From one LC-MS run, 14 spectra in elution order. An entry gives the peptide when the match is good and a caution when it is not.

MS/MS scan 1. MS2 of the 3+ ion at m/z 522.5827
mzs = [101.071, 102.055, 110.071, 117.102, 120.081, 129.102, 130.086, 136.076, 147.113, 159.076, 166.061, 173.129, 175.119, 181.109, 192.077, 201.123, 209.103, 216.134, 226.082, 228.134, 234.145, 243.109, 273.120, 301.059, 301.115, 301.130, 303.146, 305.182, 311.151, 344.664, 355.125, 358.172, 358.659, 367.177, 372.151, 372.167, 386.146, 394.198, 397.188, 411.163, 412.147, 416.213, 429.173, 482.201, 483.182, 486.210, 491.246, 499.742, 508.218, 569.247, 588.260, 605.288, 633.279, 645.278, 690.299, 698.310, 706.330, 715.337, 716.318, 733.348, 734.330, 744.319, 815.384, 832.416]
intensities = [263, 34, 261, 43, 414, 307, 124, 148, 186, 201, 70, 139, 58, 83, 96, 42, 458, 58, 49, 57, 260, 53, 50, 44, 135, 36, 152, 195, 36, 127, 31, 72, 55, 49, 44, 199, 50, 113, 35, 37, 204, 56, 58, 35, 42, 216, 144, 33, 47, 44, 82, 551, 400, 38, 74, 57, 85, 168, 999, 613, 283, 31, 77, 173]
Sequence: AHYGGFTVQNE(+57.02)ASK 0.90
Matched intensity: 85% | Taxon: Mus musculus | Observed mass: 1564.726 Da
Matched peaks: y1 (147.113), y2 (234.145), y3 (305.182), y4 (491.246), y5 (605.288), y5^2 (303.146), y6 (733.348), y6^2 (367.177), y7 (832.416), b2 (209.103), b3 (372.167), b5 (486.210), b6 (633.279), b7 (734.330), y1-H2O (129.102), y1-NH3 (130.086), y2-H2O (216.134), y5-NH3 (588.260), y6-H2O (715.337), y6-H2O^2 (358.172), b7-H2O (716.318), b7-H2O^2 (358.659), b8-H2O (815.384), a2 (181.109), a7 (706.330), int. AS (159.076), int. TV-CO (173.129), int. TV (201.123), int. VQ (228.134), int. QN (243.109), int. NE(+57.02)-CO (273.120), int. NE(+57.02) (301.115), int. HY (301.130), int. NE(+57.02)A (372.151), int. QNE(+57.02)-H2O (411.163), int. QNE(+57.02) (429.173), immonium Q (101.071), immonium H (110.071), immonium F (120.081), immonium Y (136.076)

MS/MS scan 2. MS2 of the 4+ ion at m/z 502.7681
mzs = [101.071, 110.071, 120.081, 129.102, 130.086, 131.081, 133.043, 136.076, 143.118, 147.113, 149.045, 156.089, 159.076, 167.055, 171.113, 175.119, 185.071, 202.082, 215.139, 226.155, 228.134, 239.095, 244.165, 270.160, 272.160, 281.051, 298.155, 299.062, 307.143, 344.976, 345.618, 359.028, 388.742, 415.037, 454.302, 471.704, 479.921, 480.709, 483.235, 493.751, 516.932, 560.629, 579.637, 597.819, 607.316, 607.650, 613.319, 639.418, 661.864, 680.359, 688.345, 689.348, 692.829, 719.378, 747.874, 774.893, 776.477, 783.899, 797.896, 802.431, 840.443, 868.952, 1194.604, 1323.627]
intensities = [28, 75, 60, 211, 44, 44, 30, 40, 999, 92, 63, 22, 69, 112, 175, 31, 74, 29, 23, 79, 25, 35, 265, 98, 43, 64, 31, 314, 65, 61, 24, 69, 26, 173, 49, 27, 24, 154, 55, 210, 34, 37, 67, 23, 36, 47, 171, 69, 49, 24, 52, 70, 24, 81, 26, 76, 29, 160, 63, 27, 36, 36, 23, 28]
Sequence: GITGIEDKEAW(+31.99)HGKPLPK 0.85; another sequence or form 0.15
Matched intensity: 57% | Taxon: Mus musculus | Observed mass: 2007.043 Da
Matched peaks: y1 (147.113), y2 (244.165), y4 (454.302), y6 (639.418), y7 (776.477), y7^2 (388.742), y10^2 (597.819), y11^2 (661.864), y12^2 (719.378), y12^3 (479.921), y13^2 (783.899), y14^2 (840.443), y14^3 (560.629), y15^2 (868.952), y15^3 (579.637), y16^3 (613.319), b2 (171.113), b3 (272.160), y1-H2O (129.102), y1-NH3 (130.086), y2-H2O (226.155), y13-H2O^2 (774.893), a2 (143.118), int. TG-CO (131.081), int. TG (159.076), int. IT (215.139), immonium H (110.071)

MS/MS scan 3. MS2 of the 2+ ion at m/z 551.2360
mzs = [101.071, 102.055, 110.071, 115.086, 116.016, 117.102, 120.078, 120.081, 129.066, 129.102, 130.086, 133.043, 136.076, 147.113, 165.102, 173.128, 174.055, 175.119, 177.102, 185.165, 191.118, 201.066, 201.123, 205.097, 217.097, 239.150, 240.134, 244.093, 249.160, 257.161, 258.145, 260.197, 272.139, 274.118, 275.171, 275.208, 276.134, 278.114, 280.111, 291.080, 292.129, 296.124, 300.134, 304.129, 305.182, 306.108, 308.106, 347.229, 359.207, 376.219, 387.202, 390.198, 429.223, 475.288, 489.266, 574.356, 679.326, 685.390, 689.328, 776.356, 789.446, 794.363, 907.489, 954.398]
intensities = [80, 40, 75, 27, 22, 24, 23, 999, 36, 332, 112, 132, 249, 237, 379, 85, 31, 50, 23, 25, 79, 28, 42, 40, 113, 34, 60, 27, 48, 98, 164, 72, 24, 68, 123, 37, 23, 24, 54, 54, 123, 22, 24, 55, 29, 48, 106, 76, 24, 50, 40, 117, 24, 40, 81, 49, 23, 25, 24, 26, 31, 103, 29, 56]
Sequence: FC(+57.02)SW(+31.99)VDQK 0.90
Matched intensity: 54% | Taxon: Mus musculus | Observed mass: 1100.457 Da
Matched peaks: y1 (147.113), y2 (275.171), y3 (390.198), y4 (489.266), y6 (794.363), y7 (954.398), b2 (308.106), y1-H2O (129.102), y1-NH3 (130.086), y2-H2O (257.161), y2-NH3 (258.145), y5-H2O (689.328), y6-H2O (776.356), a2 (280.111), int. DQ (244.093), int. SW(+31.99)-CO (278.114), int. SW(+31.99) (306.108), immonium Q (101.071), immonium F (120.081), immonium C(cam) (133.043)

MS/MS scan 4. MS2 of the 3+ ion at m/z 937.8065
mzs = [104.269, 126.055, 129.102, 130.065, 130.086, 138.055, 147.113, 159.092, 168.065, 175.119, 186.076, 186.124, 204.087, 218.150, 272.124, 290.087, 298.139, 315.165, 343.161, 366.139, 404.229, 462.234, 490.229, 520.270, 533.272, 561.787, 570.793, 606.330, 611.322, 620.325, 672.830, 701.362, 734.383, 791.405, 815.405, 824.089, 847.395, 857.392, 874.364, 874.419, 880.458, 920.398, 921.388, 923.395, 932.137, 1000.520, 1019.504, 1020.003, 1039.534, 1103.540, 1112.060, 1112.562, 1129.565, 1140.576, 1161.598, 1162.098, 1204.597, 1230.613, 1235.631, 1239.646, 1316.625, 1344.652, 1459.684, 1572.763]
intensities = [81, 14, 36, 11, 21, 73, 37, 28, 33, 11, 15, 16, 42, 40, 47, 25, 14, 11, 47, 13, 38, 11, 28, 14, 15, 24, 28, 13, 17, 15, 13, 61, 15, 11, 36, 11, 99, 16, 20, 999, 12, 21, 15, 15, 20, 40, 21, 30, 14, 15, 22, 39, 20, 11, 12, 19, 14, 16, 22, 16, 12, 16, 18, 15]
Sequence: GDVAFVK(+57.02)HQTVLDNTEGKNPAEWAK 0.75; GDVAFVKH(+57.02)QTVLDNTEGKNPAEWAK 0.10
Observed mass: 2810.398 Da
Matched peaks, taking the likeliest candidate: y1 (147.113), y2 (218.150), y3 (404.229), y4 (533.272), y6 (701.362), y7 (815.405), y9 (1000.520), y10 (1129.565), y11 (1230.613), y12 (1344.652), y12^2 (672.830), y13 (1459.684), y14 (1572.763), y18^2 (1019.504), y19^2 (1112.060), y20^2 (1161.598), y23^3 (880.458), b3 (272.124), b4 (343.161), b5 (490.229), b9 (1039.534), b9^2 (520.270), b10 (1140.576), b10^2 (570.793), b11 (1239.646), b11^2 (620.325), b13^2 (734.383), b14^2 (791.405), b22^2 (1204.597), y1-H2O (129.102), y1-NH3 (130.086), y19-NH3^2 (1103.540), b10-H2O^2 (561.787), b11-H2O^2 (611.322), a4 (315.165), a5 (462.234), prec-NH3^3 (932.137), int. PAE (298.139), immonium W (159.092), y18^2 isotope (1020.003), y19^2 isotope (1112.562), y20^2 isotope (1162.098)

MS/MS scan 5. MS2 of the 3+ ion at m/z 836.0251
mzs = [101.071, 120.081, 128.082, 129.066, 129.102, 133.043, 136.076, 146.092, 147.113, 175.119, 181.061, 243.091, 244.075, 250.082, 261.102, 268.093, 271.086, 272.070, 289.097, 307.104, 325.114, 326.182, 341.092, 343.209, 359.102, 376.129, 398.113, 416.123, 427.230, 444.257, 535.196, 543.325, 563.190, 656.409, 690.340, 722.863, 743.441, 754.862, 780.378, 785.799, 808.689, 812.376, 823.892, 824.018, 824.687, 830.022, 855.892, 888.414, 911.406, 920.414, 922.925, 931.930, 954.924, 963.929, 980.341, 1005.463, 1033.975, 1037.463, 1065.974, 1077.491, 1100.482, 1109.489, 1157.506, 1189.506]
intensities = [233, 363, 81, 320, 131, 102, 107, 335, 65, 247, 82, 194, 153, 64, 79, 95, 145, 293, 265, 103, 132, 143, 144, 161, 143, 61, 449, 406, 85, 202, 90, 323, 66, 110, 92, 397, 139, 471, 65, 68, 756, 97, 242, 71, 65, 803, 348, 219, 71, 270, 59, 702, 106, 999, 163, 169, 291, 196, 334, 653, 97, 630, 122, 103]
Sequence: QC(+57.02)SGFSESDERDW(+31.99)M(+15.99)SIVTPAR 0.85; another sequence or form 0.15
Matched intensity: 76% | Taxon: Mus musculus | Observed mass: 2505.053 Da
Matched peaks: y1 (175.119), y3 (343.209), y4 (444.257), y5 (543.325), y6 (656.409), y7 (743.441), y11^2 (690.340), y12^2 (754.862), y13^2 (812.376), y14^2 (855.892), y15^2 (920.414), y16^2 (963.929), y17^2 (1037.463), y18^2 (1065.974), y19^2 (1109.489), y20^2 (1189.506), b2 (289.097), b3 (376.129), y3-NH3 (326.182), y4-NH3 (427.230), y12-CH4SO^2 (722.863), y13-CH4SO^2 (780.378), y14-CH4SO^2 (823.892), y15-CH4SO^2 (888.414), y15-H2O^2 (911.406), y16-CH4SO^2 (931.930), y16-H2O^2 (954.924), y17-CH4SO^2 (1005.463), y18-CH4SO^2 (1033.975), y19-CH4SO^2 (1077.491), y19-H2O^2 (1100.482), y20-CH4SO^2 (1157.506), b2-H2O (271.086), b2-NH3 (272.070), b3-NH3 (359.102), b4-NH3 (416.123), b5-NH3 (563.190), b9-H2O (980.341), a1 (101.071), a2 (261.102), prec-H2O^3 (830.022), immonium F (120.081), immonium C(cam) (133.043)

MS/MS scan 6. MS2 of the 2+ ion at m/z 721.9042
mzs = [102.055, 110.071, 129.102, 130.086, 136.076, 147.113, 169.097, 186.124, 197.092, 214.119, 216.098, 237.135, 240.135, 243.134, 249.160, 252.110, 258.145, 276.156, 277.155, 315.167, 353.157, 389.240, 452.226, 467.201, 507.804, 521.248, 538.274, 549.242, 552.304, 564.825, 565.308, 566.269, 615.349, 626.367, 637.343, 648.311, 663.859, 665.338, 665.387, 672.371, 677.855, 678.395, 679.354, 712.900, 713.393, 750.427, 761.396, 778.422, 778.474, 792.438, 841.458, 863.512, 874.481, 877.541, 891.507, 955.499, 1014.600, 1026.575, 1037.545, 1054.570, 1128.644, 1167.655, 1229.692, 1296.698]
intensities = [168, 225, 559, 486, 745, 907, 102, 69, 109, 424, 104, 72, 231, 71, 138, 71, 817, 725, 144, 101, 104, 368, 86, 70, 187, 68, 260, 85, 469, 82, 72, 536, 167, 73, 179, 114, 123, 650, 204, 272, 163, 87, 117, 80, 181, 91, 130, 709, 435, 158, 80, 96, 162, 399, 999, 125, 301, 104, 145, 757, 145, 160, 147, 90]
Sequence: VNTNHVLIYIEK 0.99
Matched intensity: 92% | Taxon: Mus musculus | Observed mass: 1441.794 Da
Matched peaks: y1 (147.113), y2 (276.156), y3 (389.240), y4 (552.304), y5 (665.387), y6 (778.474), y7 (877.541), y8 (1014.600), y8^2 (507.804), y9 (1128.644), y9^2 (564.825), y10 (1229.692), y10^2 (615.349), y11^2 (672.371), b2 (214.119), b3 (315.167), b5 (566.269), b6 (665.338), b7 (778.422), b8 (891.507), b9 (1054.570), b10 (1167.655), b11 (1296.698), y1-H2O (129.102), y1-NH3 (130.086), y2-H2O (258.145), y11-NH3^2 (663.859), b2-NH3 (197.092), b5-NH3 (549.242), b6-NH3 (648.311), b7-NH3 (761.396), b8-NH3 (874.481), b9-NH3 (1037.545), a2 (186.124), a5 (538.274), a6 (637.343), a7 (750.427), a8 (863.512), a9 (1026.575), prec-H2O^2 (712.900), prec-NH3^2 (713.393), int. NT (216.098), int. HV (237.135), int. IE (243.134), int. IY-CO (249.160), int. NH (252.110), int. IY (277.155), int. TNH (353.157), int. TNHV (452.226), int. NTNH (467.201), immonium E (102.055), immonium H (110.071), immonium Y (136.076)

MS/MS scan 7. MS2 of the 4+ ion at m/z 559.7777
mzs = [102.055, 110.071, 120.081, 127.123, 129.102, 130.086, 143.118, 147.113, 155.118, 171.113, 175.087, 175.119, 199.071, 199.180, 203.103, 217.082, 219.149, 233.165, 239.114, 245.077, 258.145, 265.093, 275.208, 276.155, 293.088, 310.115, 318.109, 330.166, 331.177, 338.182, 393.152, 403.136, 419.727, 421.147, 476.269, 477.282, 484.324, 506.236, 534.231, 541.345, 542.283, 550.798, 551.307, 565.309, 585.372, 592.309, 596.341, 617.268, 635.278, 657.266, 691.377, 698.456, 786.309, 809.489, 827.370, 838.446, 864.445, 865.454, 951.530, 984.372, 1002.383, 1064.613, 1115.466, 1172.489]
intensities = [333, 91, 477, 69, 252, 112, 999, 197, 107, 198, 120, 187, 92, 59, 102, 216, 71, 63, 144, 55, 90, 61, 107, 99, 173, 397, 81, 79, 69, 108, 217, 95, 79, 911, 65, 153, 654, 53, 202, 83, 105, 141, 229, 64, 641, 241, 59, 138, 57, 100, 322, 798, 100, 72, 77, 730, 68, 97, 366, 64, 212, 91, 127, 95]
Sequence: AVTHVGM(+15.99)DESEIIFVDW(+15.99)KK 0.90
Matched intensity: 41% | Observed mass: 2235.082 Da
Matched peaks: y1 (147.113), y2 (275.208), y3 (477.282), y4 (592.309), y5 (691.377), y6 (838.446), y6^2 (419.727), y7 (951.530), y7^2 (476.269), y8 (1064.613), b2 (171.113), b6 (565.309), b8 (827.370), b11 (1172.489), y1-H2O (129.102), y1-NH3 (130.086), a2 (143.118), int. SEI (330.166), int. VTH (338.182), immonium E (102.055), immonium H (110.071), immonium F (120.081)

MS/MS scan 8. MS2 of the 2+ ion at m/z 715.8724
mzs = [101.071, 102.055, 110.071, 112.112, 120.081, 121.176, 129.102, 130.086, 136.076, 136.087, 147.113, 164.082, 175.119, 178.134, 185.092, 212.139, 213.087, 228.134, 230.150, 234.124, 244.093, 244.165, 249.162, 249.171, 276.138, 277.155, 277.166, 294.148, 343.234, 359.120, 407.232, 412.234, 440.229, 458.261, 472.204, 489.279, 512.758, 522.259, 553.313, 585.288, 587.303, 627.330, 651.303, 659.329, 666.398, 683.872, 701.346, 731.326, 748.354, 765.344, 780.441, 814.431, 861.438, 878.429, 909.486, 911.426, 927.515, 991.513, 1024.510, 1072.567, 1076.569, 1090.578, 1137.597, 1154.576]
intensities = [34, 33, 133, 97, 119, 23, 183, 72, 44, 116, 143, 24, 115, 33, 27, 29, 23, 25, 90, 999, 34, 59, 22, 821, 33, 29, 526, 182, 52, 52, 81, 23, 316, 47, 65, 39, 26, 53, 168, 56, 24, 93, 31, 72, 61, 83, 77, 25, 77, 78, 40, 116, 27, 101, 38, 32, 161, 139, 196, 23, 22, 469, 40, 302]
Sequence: (+26.02)-IHYLLNEDIM(+15.99)K 0.65; another sequence or form 0.35
Observed mass: 1429.730 Da
Matched peaks: y1 (147.113), y2 (294.148), y3 (407.232), y4 (522.259), y5 (651.303), y6 (765.344), y7 (878.429), y8 (991.513), y9 (1154.576), b2 (277.166), b3 (440.229), b4 (553.313), b5 (666.398), b6 (780.441), b7 (909.486), b8 (1024.510), b8^2 (512.758), b9 (1137.597), y1-H2O (129.102), y1-NH3 (130.086), y2-CH4SO (230.150), y2-H2O (276.138), y3-CH4SO (343.234), y4-CH4SO (458.261), y5-CH4SO (587.303), y6-CH4SO (701.346), y7-CH4SO (814.431), y8-CH4SO (927.515), y9-CH4SO (1090.578), a1 (112.112), a2 (249.171), a3 (412.234), prec-CH4SO^2 (683.872), int. LN (228.134), int. NE (244.093), int. YL-CO (249.162), int. YL (277.155), int. NED (359.120), int. LNED (472.204), immonium E (102.055), immonium H (110.071), immonium Y (136.076)

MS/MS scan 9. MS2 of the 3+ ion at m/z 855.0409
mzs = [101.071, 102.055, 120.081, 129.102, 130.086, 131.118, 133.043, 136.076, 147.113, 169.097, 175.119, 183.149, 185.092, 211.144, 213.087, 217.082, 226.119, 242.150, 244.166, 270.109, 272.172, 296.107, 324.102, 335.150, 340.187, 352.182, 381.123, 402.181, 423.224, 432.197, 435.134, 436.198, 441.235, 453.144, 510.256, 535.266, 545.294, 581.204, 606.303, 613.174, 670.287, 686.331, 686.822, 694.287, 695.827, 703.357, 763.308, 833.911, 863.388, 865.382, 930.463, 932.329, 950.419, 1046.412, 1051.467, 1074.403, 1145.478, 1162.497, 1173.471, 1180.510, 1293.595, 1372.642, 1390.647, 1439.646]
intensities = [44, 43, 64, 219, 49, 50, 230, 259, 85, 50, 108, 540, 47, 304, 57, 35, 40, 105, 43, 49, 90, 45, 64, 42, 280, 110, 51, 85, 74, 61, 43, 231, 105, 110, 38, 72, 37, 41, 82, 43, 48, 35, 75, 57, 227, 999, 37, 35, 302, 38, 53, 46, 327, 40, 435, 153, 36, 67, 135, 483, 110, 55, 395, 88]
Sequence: LQC(+57.02)YEC(+57.02)YGVPIETSC(+57.02)PAVTC(+57.02)R 0.99
Matched intensity: 84% | Observed mass: 2562.101 Da
Matched peaks: y1 (175.119), y2 (335.150), y3 (436.198), y4 (535.266), y5 (606.303), y6 (703.357), y6^2 (352.182), y7 (863.388), y7^2 (432.197), y8 (950.419), y9 (1051.467), y10 (1180.510), y11 (1293.595), y12 (1390.647), y12^2 (695.827), b2 (242.150), b3 (402.181), b5 (694.287), b8 (1074.403), b9 (1173.471), y6-NH3 (686.331), y10-H2O (1162.497), y12-H2O (1372.642), y12-H2O^2 (686.822), a8 (1046.412), a9 (1145.478), int. PA (169.097), int. PI-CO (183.149), int. PI (211.144), int. C(+57.02)Y-CO (296.107), int. C(+57.02)Y (324.102), int. PIE (340.187), int. C(+57.02)YG (381.123), int. C(+57.02)YE-H2O (435.134), int. PIET (441.235), int. C(+57.02)YE (453.144), int. QC(+57.02)YE (581.204), int. C(+57.02)YEC(+57.02) (613.174), immonium Q (101.071), immonium E (102.055), immonium C(cam) (133.043), immonium Y (136.076)

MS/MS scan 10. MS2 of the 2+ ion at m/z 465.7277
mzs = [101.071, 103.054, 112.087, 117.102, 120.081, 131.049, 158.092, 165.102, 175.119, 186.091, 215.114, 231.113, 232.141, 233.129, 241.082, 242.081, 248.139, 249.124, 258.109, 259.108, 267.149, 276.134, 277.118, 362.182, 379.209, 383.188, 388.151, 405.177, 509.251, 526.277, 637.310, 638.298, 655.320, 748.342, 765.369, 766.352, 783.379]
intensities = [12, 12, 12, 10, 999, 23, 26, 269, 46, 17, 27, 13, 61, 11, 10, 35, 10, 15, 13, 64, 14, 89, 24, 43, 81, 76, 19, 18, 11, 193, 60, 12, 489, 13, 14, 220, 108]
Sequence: FQEFFGR 0.99
Matched intensity: 86% | Observed mass: 929.441 Da
Matched peaks: y1 (175.119), y2 (232.141), y3 (379.209), y4 (526.277), y5 (655.320), y6 (783.379), b2 (276.134), b3 (405.177), y1-NH3 (158.092), y2-NH3 (215.114), y3-NH3 (362.182), y4-NH3 (509.251), y5-H2O (637.310), y5-NH3 (638.298), y6-H2O (765.369), y6-NH3 (766.352), y6-H2O^2 (383.188), b2-NH3 (259.108), b3-NH3 (388.151), a2 (248.139), int. EF-CO (249.124), int. QE (258.109), int. EF (277.118), immonium Q (101.071), immonium R-NH3 (112.087), immonium F (120.081)

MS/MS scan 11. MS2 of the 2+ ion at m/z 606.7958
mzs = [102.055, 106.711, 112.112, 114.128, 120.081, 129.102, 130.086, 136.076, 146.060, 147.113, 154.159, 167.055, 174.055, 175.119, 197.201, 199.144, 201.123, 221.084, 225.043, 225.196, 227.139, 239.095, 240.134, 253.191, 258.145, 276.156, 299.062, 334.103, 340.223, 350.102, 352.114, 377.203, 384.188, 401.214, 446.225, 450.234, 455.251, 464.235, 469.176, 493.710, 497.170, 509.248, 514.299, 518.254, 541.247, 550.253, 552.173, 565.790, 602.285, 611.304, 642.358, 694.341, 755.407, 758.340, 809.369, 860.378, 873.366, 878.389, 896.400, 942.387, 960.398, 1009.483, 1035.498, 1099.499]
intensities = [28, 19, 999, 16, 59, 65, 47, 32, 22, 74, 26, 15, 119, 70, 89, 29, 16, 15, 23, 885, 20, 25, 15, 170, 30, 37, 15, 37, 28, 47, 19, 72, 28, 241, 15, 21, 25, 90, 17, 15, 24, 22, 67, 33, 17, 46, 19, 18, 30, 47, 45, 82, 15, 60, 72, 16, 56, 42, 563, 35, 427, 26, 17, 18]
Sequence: unassigned
Observed mass: 1211.577 Da

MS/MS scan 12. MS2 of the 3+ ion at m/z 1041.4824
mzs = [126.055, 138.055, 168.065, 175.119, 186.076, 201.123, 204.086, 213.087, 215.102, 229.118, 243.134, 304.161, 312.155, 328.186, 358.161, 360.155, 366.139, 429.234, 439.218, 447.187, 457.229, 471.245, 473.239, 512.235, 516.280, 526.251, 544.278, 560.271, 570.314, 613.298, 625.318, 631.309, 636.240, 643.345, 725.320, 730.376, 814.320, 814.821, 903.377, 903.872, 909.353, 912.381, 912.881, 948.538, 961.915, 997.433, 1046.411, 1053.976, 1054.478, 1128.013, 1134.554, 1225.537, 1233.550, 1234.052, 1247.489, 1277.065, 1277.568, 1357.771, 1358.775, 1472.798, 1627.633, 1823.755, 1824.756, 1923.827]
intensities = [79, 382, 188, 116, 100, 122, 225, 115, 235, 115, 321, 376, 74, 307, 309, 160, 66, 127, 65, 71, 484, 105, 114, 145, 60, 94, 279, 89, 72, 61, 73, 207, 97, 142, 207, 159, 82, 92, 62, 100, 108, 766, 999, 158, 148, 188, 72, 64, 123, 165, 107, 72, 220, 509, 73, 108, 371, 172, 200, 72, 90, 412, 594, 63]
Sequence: VDLEISPDFLAVPVGGHENSHC(+57.02)IC(+57.02)GN(+0.98)ER 0.99
Matched intensity: 65% | Taxon: Mus musculus | Observed mass: 3121.425 Da
Matched peaks: y1 (175.119), y2 (304.161), y5 (636.240), y7 (909.353), y8 (1046.411), y10 (1247.489), y14 (1627.633), y14^2 (814.320), y16 (1823.755), y16^2 (912.381), y17^2 (961.915), y18^2 (997.433), y19^2 (1053.976), y22^2 (1233.550), y23^2 (1277.065), b2 (215.102), b3 (328.186), b4 (457.229), b5 (570.314), y16-H2O^2 (903.377), y16-NH3^2 (903.872), b4-H2O (439.218), a4 (429.234), int. DLE (358.161), int. PDF (360.155), int. SPDF (447.187), int. DLEI (471.245), int. PDFL (473.239), int. PDFLA (544.278), int. PDFLAV (643.345), y14^2 isotope (814.821), y16^2 isotope (912.881), y19^2 isotope (1054.478), y22^2 isotope (1234.052), y16 isotope (1824.756)

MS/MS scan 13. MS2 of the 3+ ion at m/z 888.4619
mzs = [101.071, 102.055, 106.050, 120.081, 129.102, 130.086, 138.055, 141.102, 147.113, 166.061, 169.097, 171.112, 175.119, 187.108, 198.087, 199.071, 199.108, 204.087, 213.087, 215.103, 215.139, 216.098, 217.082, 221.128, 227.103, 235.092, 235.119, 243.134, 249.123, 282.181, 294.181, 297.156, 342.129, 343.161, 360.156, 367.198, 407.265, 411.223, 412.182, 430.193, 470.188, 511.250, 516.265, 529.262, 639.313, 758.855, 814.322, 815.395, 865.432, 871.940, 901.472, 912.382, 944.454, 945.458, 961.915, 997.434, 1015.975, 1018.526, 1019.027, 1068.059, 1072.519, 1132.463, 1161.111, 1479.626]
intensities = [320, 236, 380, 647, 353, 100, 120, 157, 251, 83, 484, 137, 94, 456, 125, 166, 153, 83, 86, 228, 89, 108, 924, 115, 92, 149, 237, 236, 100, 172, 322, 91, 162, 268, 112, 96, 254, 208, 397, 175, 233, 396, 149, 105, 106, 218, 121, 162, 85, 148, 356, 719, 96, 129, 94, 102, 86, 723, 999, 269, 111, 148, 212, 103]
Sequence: DVQSVVPHPGSRPDSLEDDLILFK 0.90
Matched intensity: 49% | Taxon: Mus musculus | Observed mass: 2662.364 Da
Matched peaks: y1 (147.113), y2 (294.181), y3 (407.265), y16^2 (901.472), y18^2 (1018.526), y19^2 (1068.059), y21^2 (1161.111), b2 (215.103), b3 (343.161), b4 (430.193), b5 (529.262), b19^2 (1015.975), b20^2 (1072.519), y1-H2O (129.102), y1-NH3 (130.086), b4-H2O (412.182), b5-H2O (511.250), a2 (187.108), immonium Q (101.071), immonium E (102.055), immonium F (120.081), y18^2 isotope (1019.027)

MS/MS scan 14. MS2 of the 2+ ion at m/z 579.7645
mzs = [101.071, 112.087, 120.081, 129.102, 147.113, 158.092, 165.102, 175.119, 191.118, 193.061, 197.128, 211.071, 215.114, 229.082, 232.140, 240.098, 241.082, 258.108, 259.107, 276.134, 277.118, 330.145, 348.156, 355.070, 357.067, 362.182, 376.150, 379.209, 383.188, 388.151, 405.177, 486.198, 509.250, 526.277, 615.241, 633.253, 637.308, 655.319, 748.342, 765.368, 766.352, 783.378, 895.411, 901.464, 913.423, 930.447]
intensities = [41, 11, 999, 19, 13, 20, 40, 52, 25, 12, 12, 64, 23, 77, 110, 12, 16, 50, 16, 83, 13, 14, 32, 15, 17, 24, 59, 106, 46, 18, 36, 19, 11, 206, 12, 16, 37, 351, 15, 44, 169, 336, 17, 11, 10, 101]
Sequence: (+27.99)-EAFQEFFGR 0.85; another sequence or form 0.15
Matched intensity: 93% | Observed mass: 1157.514 Da
Matched peaks: y1 (175.119), y2 (232.140), y3 (379.209), y4 (526.277), y5 (655.319), y6 (783.378), y7 (930.447), b2 (229.082), b3 (376.150), b5 (633.253), y1-NH3 (158.092), y2-NH3 (215.114), y3-NH3 (362.182), y4-NH3 (509.250), y5-H2O (637.308), y6-H2O (765.368), y6-NH3 (766.352), y6-H2O^2 (383.188), y7-NH3 (913.423), b2-H2O (211.071), b4-H2O (486.198), b5-H2O (615.241), a3 (348.156), int. QE-H2O (240.098), int. QE (258.108), int. EF-H2O (259.107), int. FQ (276.134), int. EF (277.118), int. FQE (405.177), immonium Q (101.071), immonium R-NH3 (112.087), immonium F (120.081)

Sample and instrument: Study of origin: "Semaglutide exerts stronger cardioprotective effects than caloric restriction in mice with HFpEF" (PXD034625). Sample from Mus musculus. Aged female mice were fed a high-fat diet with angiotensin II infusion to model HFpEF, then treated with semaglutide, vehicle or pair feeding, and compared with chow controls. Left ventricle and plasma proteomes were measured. Sample details: material: blood plasma. Protein cleavage by trypsin. Dissociation method: HCD.